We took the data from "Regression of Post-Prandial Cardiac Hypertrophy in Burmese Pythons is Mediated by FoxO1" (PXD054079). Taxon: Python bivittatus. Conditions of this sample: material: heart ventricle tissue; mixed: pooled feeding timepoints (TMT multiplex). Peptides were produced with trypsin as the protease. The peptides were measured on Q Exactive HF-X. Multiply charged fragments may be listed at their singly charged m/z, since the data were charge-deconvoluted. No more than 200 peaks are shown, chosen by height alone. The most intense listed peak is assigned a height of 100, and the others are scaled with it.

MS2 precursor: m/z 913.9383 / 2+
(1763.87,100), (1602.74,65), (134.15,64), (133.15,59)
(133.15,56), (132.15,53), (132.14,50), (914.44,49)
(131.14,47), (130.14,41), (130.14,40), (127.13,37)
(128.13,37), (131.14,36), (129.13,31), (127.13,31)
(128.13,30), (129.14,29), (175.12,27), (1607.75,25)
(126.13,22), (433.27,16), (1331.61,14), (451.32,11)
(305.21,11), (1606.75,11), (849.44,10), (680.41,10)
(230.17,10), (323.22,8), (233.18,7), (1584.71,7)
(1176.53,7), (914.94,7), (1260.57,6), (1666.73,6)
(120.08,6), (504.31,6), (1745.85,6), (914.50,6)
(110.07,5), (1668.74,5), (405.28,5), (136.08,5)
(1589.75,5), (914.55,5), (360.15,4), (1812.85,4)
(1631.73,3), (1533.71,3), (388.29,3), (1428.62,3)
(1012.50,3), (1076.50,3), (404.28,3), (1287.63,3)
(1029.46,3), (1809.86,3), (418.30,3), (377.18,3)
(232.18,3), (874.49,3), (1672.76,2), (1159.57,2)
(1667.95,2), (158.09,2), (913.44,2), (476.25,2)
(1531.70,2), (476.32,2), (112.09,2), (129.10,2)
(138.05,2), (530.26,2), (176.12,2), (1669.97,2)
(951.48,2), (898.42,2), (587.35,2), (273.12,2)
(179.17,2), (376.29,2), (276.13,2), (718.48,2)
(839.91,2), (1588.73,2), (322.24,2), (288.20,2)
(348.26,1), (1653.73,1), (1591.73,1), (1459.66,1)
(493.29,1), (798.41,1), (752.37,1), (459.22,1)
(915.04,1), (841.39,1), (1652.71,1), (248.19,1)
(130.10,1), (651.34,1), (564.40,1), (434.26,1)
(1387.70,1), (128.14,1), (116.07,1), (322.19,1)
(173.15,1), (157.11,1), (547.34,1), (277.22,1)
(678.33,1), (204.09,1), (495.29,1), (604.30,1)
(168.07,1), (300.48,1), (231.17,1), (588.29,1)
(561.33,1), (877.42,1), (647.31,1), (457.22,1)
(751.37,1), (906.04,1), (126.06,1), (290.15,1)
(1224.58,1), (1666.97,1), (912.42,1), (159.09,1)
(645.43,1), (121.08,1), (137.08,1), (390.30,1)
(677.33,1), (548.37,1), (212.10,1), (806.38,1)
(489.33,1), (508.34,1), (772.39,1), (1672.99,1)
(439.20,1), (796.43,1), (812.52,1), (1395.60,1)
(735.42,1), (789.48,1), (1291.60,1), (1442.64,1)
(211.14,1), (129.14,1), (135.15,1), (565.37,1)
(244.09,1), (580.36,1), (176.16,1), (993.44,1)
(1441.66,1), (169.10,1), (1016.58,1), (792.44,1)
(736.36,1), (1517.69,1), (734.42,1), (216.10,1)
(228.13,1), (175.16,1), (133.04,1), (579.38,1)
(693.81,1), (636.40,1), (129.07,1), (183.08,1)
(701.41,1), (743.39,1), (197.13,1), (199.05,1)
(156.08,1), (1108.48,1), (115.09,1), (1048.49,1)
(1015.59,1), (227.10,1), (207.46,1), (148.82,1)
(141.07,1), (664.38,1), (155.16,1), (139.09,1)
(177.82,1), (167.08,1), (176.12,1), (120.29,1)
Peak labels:
- 175.12: y1
- 290.15: y2
- 377.18: y3
- 476.25: y4
- 604.30: y5
- 751.37: y6
- 1029.46: y8
- 1176.53: y9
- 433.27: b1
- 504.31: b2
- 651.34: b3
- 798.41: b4
- 1076.50: b6
- 157.11: y1-H2O
- 158.09: y1-NH3
- 273.12: y2-NH3
- 360.15: y3-NH3
- 459.22: y4-NH3
- 587.35: b3-CH4SO
- 734.42: b4-CH4SO
- 849.44: b5-CH4SO
- 1012.50: b6-CH4SO
- 1159.57: b7-CH4SO
- 1287.63: b8-CH4SO
- 405.28: a1
- 476.32: a2
- 112.09: immonium R-NH3
- 120.08: immonium F
- 136.08: immonium Y
- 305.21: cleaved tag
- 126.13: reporter
- 127.13: reporter
- 127.13: reporter
- 128.13: reporter
- 128.13: reporter
- 128.14: reporter
- 129.13: reporter
- 129.14: reporter
- 129.14: reporter
- 130.14: reporter
- 130.14: reporter
- 131.14: reporter
- 131.14: reporter
- 132.14: reporter
- 132.15: reporter
- 133.15: reporter
- 133.15: reporter
- 134.15: reporter
- 135.15: reporter
- 121.08: immonium F iso1
- 137.08: immonium Y iso1
- 176.12: y1 iso1
Putative IDs:
#1 (tmtpro)-QAM(ox)FDYFQVSDR [very high]
Elemental formula: C75[13C]7H120N18[15N]2O25S; Calculated monoisotopic mass: 1825.8630 Da; Precursor error: -0.5 ppm; Bonds covered: 10 of 11; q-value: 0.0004; Protein match: N-acetyl-D-glucosamine kinase (NAGK, A0A9F2QUN1); Protein positions: 186-197; Species: Python bivittatus; Order taken from the database: D5-Y6